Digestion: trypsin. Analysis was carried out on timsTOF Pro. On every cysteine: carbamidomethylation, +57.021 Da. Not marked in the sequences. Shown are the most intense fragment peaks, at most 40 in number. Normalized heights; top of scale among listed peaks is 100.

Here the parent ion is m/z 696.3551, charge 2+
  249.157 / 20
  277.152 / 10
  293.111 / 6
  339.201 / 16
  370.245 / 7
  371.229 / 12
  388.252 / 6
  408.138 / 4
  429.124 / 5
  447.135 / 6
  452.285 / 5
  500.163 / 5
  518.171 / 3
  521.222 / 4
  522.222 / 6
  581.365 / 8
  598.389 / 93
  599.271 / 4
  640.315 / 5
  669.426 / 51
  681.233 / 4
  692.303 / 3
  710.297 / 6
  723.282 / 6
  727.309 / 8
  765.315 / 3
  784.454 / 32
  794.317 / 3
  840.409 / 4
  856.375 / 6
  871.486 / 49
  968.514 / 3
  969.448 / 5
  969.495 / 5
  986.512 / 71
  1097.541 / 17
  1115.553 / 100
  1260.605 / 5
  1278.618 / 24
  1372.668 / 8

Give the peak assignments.
249.16: a2; 277.15: b2; 293.11: internal-YE; 339.20: internal-PLQ; 370.25: y3-H2O; 371.23: y3-NH3; 388.25: y3; 408.14: internal-YED; 447.14: internal-EDSD; 452.29: internal-PLQL; 521.22: b4; 581.37: y5-NH3; 598.39: y5; 669.43: y6; 723.28: b6; 784.45: y7; 794.32: b7; 871.49: y8; 986.51: y9; 1097.54: y10-H2O; 1115.55: y10; 1260.61: y11-H2O; 1278.62: y11

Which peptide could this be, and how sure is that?
IYEDSDAPLQLK (99%)

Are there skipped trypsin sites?
Count: 0.

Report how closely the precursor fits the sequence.
Computed m/z 696.3563, giving -1.7 ppm error.

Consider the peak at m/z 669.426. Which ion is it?
The peak at m/z 669.426 belongs to y6, i.e. the last 6 residues (APLQLK), charge 1+.